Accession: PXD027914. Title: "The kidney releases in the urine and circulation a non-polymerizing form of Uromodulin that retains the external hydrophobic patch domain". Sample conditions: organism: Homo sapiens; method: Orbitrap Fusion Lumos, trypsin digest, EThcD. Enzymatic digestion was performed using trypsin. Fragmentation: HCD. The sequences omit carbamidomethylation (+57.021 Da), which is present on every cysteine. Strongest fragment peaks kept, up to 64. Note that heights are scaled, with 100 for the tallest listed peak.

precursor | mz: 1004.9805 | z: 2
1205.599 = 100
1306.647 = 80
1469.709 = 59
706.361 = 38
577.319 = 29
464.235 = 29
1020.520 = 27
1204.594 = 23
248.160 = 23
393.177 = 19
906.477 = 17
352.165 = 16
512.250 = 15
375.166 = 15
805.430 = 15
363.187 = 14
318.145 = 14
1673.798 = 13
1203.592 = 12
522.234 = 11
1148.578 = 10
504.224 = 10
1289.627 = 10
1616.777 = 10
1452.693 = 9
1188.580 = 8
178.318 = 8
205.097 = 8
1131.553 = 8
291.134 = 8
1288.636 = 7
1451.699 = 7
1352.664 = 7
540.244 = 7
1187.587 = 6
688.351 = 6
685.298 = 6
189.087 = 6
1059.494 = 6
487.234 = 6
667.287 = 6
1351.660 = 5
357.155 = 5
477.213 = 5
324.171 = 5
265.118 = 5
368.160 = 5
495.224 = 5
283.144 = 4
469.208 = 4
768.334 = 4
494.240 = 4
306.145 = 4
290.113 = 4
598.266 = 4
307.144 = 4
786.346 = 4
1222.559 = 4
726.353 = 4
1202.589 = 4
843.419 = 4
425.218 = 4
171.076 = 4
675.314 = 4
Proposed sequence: STFGFYTGQNTVELTDTK
Certainty: near certain
Alternative assignments: none
PTMs: none | Chemical formula: C89H133N21O32 | Matched intensity: 81% | Neutral mass: 2007.946 Da | Order not shown by the fragments: S1-T2, T17-K18
Peaks accounted for:
1205.599,y11
1306.647,y12
1469.709,y13
706.361,y6
577.319,y5
464.235,y4
1020.520,y9
248.160,y2
393.177,b4
906.477,y8
352.165,int. FGF
512.250,a5
375.166,b4-H2O
805.430,y7
363.187,y3
318.145,b3-H2O
1673.798,y15
522.234,b5-H2O
1148.578,y10
1289.627,y12-NH3
1616.777,y14
1452.693,y13-NH3
1188.580,y11-NH3
205.097,int. FG
1131.553,y10-NH3
1288.636,y12-H2O
1451.699,y13-H2O
540.244,b5
1187.587,y11-H2O
688.351,y6-H2O
685.298,b6-H2O
189.087,b2
265.118,int. YT
368.160,int. GFY
469.208,int. GFYT
306.145,int. TFG
786.346,b7-H2O
726.353,y13-H2O++
171.076,b2-H2O